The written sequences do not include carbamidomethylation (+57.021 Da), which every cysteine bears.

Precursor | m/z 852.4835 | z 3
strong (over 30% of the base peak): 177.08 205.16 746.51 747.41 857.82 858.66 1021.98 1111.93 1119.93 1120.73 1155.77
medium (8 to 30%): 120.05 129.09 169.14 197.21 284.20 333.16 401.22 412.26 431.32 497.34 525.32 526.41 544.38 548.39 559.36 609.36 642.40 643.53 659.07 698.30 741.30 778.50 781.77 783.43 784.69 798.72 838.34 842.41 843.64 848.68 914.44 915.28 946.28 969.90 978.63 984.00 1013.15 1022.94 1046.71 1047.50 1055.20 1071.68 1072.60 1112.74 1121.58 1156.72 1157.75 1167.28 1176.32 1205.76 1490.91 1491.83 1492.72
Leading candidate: GFLPVSQLPSFVKPSSQLVGAQLR
Match probability: 90%
Precursor mass error: +0.6 ppm
Protein match: S1 RNA binding domain-containing protein (TGME49_286620, S8GGP0)
Residues: 1211-1234
Precursor neutral mass: 2554.429 Da
Order not fixed by the main ion series: G1-F2, P4-V5, S6-Q7, P9-V12, P14-L18, G20-R24
Assigned peaks: immonium F (120.05), a(2) (177.08), b(2) (205.16), y(5) (544.38), y(12)++ (642.40), y(6) (643.53), y(22)+++ or b(15)-NH3++ (784.69), b(8) (842.41), y(16)-H2O++ (848.68), y(16)++ (857.82), y(17)++ (914.44), y(19)++ (1021.98), y(21)++ (1119.93), y(11) (1155.77), y(11) isotope (1156.72), y(22)-H2O++ (1167.28), y(22)++ (1176.32)

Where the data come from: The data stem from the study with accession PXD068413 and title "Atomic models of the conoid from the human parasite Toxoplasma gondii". The sample was obtained from Toxoplasma gondii. Proteins were subjected to digestion with trypsin. Instrument for these spectra: Orbitrap Eclipse. Low-resolution MS/MS; allow 0.5 m/z on fragment masses.